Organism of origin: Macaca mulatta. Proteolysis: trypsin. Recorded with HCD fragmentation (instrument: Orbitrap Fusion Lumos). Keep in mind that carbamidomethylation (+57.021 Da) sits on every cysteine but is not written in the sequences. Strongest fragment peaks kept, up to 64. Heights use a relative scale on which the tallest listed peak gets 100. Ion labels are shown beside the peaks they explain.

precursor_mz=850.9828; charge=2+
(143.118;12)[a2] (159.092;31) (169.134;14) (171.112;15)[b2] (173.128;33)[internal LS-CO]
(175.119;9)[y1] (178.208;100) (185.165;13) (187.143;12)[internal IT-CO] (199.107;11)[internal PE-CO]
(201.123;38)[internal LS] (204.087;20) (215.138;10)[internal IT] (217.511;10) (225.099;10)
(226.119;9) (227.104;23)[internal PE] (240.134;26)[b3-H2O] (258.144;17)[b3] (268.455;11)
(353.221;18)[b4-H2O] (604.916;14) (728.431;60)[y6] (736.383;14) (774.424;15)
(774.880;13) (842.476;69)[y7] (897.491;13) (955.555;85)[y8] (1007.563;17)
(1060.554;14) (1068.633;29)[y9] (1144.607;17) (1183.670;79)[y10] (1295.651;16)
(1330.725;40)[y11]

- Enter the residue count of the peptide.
  Peptide length = 15 residues.

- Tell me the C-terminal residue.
  Residue: arginine (R).

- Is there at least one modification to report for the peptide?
  No modification to report.

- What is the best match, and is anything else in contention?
  1. GLSLFDIINPEIITR, very high

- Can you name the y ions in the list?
  y1, y6, y7, y8, y9, y10 and y11.